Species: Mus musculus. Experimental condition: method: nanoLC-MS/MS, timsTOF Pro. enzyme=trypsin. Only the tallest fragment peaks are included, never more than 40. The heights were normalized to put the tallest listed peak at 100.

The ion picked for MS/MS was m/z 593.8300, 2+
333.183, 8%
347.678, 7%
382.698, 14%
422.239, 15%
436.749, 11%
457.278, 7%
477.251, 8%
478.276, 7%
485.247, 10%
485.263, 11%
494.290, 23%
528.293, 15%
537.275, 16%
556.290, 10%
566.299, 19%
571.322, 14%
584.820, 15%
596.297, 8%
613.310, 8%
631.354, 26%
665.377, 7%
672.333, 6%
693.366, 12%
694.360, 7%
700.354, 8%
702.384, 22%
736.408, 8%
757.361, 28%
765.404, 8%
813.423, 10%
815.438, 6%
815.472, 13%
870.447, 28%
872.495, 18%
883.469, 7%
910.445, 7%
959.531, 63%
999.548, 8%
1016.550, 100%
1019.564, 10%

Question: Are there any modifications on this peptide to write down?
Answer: Yes. Modification entry: carbamidomethylation on the N-terminus.

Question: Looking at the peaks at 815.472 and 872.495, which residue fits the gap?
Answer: Delta = 57.023; match: glycine (G) (residue mass 57.021).

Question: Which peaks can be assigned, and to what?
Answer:
494.290 y4+
631.354 y5+
702.384 y6+
815.472 y7+
872.495 y8+
436.749 y8++
959.531 y9+
1016.550 y10+
485.263 b5+
693.366 b7+
382.698 b8++
457.278 a5+
584.820 p-H2O++
485.247 int(HAYI)

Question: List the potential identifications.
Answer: [Carbamidomethyl]-IGSGLAHAYIK
Assignment confidence: good, 85%

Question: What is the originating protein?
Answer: Leucine-rich repeat-containing protein 23 (Lrrc23, O35125), residues 60 to 70.

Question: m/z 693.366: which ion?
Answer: The ion b7+ accounts for m/z 693.366: the first 7 residues (IGSGLAH), charge 1+.

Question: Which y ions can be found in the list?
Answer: y4, y5, y6, y7, y8, y9 and y10.